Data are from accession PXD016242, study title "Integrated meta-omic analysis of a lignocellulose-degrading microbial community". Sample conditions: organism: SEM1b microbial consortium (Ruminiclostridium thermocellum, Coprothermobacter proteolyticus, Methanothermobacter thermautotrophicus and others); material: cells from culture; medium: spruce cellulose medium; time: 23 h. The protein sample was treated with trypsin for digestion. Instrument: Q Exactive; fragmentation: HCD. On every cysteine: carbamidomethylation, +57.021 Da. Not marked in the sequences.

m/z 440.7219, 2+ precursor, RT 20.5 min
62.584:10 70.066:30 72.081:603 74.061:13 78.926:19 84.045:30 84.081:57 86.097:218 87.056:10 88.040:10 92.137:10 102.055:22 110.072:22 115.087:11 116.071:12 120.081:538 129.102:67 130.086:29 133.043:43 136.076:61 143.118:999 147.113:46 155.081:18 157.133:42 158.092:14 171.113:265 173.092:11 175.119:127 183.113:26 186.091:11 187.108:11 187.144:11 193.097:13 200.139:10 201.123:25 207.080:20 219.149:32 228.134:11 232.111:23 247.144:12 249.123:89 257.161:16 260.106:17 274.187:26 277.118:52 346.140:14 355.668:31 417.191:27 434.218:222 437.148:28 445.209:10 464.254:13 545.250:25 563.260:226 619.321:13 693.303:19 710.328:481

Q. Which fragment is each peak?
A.
175.12 y1 +R
274.19 y2 +V
434.22 y3 +C
563.26 y4 +E
710.33 y5 +F
355.67 y5(2+)
171.11 b2 +AV
158.09 y1-17
257.16 y2-17
417.19 y3-17
545.25 y4-18
693.30 y5-17
143.12 a2
219.15 int(VF-28)
232.11 int(CV-28)
247.14 int(VF)
249.12 int(FE-28)
260.11 int(CV)
277.12 int(FE)
437.15 int(FEC)
72.08 immonium V
84.05 immonium E-18
102.06 immonium E
120.08 immonium F
133.04 immonium C(cam)

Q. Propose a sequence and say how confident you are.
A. AVFECVR, 0.99

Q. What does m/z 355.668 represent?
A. The ion y5(2+) accounts for m/z 355.668: the last 5 residues (FECVR), charge 2+.